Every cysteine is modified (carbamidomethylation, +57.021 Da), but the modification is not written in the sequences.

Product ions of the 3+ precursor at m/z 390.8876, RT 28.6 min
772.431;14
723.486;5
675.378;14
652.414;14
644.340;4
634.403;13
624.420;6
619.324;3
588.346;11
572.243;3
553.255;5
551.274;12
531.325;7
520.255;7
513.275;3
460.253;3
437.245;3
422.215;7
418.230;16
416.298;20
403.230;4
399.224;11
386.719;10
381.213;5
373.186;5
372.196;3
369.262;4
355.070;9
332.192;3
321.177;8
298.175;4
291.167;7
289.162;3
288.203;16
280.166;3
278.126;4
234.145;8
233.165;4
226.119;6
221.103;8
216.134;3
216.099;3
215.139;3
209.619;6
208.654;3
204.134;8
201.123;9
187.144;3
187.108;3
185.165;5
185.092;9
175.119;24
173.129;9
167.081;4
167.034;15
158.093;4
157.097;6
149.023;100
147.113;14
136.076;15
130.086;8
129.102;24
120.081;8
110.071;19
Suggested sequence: PSLTPSGDLRK, 99%
Mods: none
Molecular formula: C50H87N15O17
Monoisotopic mass: 1169.6404 Da
Precursor mass error: +0.5 ppm
Cleavages seen: 8 of 10
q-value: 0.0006
From protein: Nuclear pore complex protein Nup153 (Nup153, E9Q3G8)
Measured neutral mass: 1169.641 Da
Stretches of unproven order: P1-S2, L9-R10
Peak labels:
129.10 y1-H2O
130.09 y1-NH3
147.11 y1
157.10 a2
167.08 b2-H2O
185.09 b2
208.65 y3^2+
280.17 b3-H2O
298.18 b3
381.21 b4-H2O
386.72 y7^2+
399.22 b4
416.30 y3
437.25 y8^2+
531.33 y4
588.35 y5
675.38 y6
772.43 y7

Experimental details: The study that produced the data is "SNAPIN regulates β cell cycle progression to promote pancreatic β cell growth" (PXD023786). This sample is of Mus musculus origin. Digestion protease: trypsin. Fragment spectra were generated by HCD and measured on Orbitrap Fusion Lumos.